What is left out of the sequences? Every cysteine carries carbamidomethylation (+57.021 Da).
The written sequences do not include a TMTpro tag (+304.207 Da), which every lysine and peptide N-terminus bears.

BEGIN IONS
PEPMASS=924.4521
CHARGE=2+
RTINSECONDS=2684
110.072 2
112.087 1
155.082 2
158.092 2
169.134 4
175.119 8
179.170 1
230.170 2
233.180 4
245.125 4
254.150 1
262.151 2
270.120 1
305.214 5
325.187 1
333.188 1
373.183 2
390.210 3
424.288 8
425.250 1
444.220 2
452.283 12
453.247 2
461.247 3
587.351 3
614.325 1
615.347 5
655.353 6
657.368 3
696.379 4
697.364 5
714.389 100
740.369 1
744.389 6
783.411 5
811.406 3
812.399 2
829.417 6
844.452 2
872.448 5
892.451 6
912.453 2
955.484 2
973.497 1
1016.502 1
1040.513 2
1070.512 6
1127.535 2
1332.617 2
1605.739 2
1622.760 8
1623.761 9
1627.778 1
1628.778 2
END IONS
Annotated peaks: 175.119 y(1) +R; 262.151 y(2) +S; 333.188 y(3) +A; 390.210 y(4) +G; 461.247 y(5) +A; 657.368 y(7) +PV; 714.389 y(8) +G; 829.417 y(9) +N(deam); 452.283 b(1) +F; 615.347 b(2) +Y; 744.389 b(3) +E; 872.448 b(4) +Q; 158.092 y(1)-NH3; 245.125 y(2)-NH3; 373.183 y(4)-NH3; 444.220 y(5)-NH3; 696.379 y(8)-H2O; 697.364 y(8)-NH3; 811.406 y(9)-H2O; 912.453 y(10)-CH4SO; 1040.513 y(11)-CH4SO; 1332.617 y(13)-CH4SO; 955.484 b(5)-CH4SO; 1070.512 b(6)-CH4SO; 1127.535 b(7)-CH4SO; 424.288 a(1); 587.351 a(2); 844.452 a(4); 892.451 precursor-CH4SO++; 155.082 GP internal; 254.150 GPV internal; 325.187 GPVA internal; 112.087 Imm-R-NH3; 305.214 cleaved tag
Best candidate: FYEQM(ox)N(deam)GPVAGASR (confidence 99%)
Mods: oxidation on M5 and deamidation on N6; Theoretical neutral mass: 1846.8844 Da; Matched intensity: 79%; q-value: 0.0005; Protein match: Elongation factor 1-delta (EEF1D, P29692); Location: 25-38

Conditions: Material from Homo sapiens was analysed. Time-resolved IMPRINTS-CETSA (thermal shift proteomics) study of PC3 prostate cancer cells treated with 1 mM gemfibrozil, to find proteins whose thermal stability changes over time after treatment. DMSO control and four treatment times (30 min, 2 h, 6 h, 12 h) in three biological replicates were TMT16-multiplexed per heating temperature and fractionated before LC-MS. Sample conditions: strain: PC3; fraction: 7. Proteins were cut into peptides with trypsin. Fragment spectra were generated by HCD and measured on Q Exactive.